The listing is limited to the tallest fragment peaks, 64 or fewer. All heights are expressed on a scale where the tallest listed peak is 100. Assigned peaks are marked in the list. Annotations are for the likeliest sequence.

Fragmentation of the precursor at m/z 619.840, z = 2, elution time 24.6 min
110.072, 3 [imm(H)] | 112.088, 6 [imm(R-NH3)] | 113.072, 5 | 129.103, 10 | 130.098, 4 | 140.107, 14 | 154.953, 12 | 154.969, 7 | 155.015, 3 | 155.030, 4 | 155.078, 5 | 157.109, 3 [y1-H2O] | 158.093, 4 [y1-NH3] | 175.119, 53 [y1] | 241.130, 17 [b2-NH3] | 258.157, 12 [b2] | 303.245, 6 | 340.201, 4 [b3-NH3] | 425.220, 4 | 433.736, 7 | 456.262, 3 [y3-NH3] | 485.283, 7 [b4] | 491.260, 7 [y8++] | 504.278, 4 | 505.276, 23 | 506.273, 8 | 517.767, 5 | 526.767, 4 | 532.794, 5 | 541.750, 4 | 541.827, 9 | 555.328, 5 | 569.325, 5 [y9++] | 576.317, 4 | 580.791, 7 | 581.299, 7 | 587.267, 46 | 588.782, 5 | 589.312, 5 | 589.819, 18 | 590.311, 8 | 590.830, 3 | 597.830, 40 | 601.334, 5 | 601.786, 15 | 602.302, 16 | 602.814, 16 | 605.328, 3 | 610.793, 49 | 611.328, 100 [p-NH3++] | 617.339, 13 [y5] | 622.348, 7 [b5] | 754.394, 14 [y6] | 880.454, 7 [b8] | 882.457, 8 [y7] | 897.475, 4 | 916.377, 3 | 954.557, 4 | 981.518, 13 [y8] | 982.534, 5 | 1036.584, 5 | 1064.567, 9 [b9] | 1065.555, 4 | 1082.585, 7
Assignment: TRVQHGSNK[Propionyl]R
ID confidence: 0.90
PTMs: propionylation on K9
Calculated monoisotopic mass: 1237.6640 Da
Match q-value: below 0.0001
Protein: Large ribosomal subunit protein uL23m (MRPL23, Q16540)
Stretches of unproven order: G6-N8

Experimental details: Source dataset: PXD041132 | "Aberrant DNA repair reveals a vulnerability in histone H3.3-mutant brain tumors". Species: Homo sapiens. Total extracts run on SDS-PAGE; histone and SNAP-H3.3 bands excised, propionylated, trypsin digested, C8 StageTip cleaned; C18 nanoLC 50-min gradient, Q Exactive HF DDA top10. Recorded for this sample: strain: U2OS; material: cells (histone gel bands from total extract). Proteolysis was carried out with trypsin. Instrument = Q Exactive HF; fragmentation = HCD.